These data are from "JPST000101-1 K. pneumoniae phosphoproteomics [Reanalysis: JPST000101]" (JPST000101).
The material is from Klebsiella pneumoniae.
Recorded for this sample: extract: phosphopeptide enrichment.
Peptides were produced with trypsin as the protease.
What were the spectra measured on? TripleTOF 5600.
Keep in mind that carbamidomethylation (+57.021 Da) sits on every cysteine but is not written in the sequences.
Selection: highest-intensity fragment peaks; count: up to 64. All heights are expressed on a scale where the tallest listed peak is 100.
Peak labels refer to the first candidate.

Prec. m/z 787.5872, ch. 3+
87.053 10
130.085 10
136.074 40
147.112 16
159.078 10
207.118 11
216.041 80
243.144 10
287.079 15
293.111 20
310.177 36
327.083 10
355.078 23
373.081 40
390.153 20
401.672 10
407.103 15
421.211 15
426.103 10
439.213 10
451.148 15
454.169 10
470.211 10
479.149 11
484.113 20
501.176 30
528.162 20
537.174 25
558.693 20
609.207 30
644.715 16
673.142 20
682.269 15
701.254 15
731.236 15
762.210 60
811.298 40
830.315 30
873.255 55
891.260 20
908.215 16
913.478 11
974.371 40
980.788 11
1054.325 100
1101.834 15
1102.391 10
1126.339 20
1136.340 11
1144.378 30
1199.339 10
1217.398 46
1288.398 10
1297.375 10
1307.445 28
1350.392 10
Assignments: 130.09 y1-NH3; 136.07 Y immonium; 147.11 y1; 159.08 b2; 216.04 Y(ph) immonium; 243.14 NK internal; 310.18 y2; 373.08 EY[+79.9663] internal; 407.10 YY[+79.9663] internal; 421.21 y3-H2O; 439.21 y3; 528.16 b8-H2O²⁺; 537.17 b8²⁺; 609.21 y7²⁺; 644.72 y8²⁺; 701.25 b6; 811.30 y5; 830.32 b7; 980.79 y12²⁺; 1054.33 y6; 1101.83 y14²⁺; 1136.34 y15-H2O²⁺; 1144.38 b9; 1217.40 y7; 1288.40 y8; 1307.45 b10
Peptide call: ASNKY[+79.9663]GEY[+79.9663]AYY[+79.9663]EY[+79.9663]EYK (confidence 85%); or ASNKY[+79.9663]GEY[+79.9663]AYYEY[+79.9663]EY[+79.9663]K (confidence 10%)
Too few site-determining ions to place the modification firmly.
Chemical formula: C96H129N19O43P4; Monoisotopic mass: 2359.7442 Da; Mass error: -1.9 ppm; Intensity explained: 56%; Backbone bonds with an ion: 11 of 15; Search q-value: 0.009; Neutral mass: 2359.740 Da; Order taken from the database: A1-S2, N3-K4, Y5-G6, E12-Y13